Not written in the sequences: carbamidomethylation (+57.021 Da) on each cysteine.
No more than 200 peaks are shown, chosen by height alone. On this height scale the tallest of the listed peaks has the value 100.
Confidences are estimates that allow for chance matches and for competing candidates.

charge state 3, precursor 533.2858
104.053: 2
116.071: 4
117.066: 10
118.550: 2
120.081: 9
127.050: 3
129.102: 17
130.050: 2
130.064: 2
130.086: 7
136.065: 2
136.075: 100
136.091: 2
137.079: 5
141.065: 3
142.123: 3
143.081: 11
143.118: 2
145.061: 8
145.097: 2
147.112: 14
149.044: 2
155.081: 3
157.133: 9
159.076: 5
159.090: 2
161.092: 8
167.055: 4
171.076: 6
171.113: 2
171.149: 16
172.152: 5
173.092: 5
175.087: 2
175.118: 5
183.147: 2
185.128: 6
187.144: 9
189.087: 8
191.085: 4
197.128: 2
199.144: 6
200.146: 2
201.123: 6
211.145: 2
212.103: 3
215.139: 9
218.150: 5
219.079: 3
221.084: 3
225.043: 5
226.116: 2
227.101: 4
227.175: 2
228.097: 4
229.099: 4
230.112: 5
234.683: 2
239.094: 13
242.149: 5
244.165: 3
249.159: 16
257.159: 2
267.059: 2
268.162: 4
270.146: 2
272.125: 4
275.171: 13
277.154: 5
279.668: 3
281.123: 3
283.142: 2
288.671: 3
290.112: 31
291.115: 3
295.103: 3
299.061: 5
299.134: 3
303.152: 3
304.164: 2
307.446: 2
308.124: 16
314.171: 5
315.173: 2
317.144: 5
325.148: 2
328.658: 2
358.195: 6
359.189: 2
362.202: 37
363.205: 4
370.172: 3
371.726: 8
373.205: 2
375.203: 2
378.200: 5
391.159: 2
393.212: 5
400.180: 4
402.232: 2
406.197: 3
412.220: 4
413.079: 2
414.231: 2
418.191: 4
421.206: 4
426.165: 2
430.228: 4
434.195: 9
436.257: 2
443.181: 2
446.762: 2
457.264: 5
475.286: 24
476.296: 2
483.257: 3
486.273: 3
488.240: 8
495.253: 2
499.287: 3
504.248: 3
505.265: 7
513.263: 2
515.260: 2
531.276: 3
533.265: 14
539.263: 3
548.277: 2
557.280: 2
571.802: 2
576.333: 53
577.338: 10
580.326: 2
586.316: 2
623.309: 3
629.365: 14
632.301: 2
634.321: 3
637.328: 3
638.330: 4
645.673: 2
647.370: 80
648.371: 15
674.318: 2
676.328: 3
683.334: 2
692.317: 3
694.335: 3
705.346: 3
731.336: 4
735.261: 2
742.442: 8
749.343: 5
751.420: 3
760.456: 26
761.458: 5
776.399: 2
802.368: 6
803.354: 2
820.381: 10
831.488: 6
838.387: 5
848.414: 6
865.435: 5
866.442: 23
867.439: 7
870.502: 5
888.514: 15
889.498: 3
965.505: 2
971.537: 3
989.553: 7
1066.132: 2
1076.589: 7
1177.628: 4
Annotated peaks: y1 147.112, y2 218.150, y3 275.171, y4 362.202, y5 475.286, y6 576.333, y6++ 288.671, y7 647.370, y8 760.456, y9 831.488, y10 888.514, y11 989.553, y12 1076.589, y13 1177.628, b2 145.061, b3 308.124, b4 421.206, b9 838.387, y1-H2O 129.102, y1-NH3 130.086, y2-NH3 201.123, y3-H2O 257.159, y4-NH3++ 173.092, y6-H2O++ 279.668, y7-H2O 629.365, y8-H2O 742.442, y8-H2O++ 371.726, y10-H2O 870.502, y11-H2O 971.537, y11-H2O++ 486.273, y13-H2O++ 580.326, b2-H2O 127.050, b3-H2O 290.112, b5-H2O 504.248, b7-H2O 692.317, b8-H2O 749.343, b9-H2O 820.381, a2 117.066, a4 393.212, int. TG-H2O 141.065, int. AL-CO 157.133, int. TG 159.076, int. TS-CO 161.092, int. TS-H2O 171.076, int. AL 185.128, int. IT-CO 187.144, int. TS 189.087, int. IT-H2O 197.128, int. TGA-H2O 212.103, int. IT 215.139, int. TGA 230.112, int. GAL 242.149, int. YI-CO 249.159, int. YI 277.154, int. STGA 317.144, int. TLSG 359.189, int. ATLS 373.205, int. YIT 378.200, Imm-Y 136.075, Imm-Y 13C 137.079, b3-H2O 13C 291.115, y4 13C 363.205, y6 13C 577.338, y7 13C 648.371, y8 13C 761.458
Putative peptide: GSYITSTGALATLSGAK (prob. 99%)
Mods: none | Elemental formula: C69H116N18O25 | Precursor error: -0.2 ppm | Share of listed intensity explained: 64% | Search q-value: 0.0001 | Neutral mass: 1596.836 Da | Residues whose order the peaks leave open: G1-S2

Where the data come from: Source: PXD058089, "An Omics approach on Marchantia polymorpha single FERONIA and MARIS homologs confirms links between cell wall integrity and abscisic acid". Material from Marchantia polymorpha was analysed. The sample: run type: fraction series; material: thallus with rhizoids; pooled conditions: Tak-1, Tak-2, Mpfer-1, Mpmri-1; extract: strong cation exchange fractionation; fraction: SCX fraction 7. The proteins underwent trypsin digestion. Tandem mass spectra were obtained on Q Exactive Plus by means of HCD fragmentation.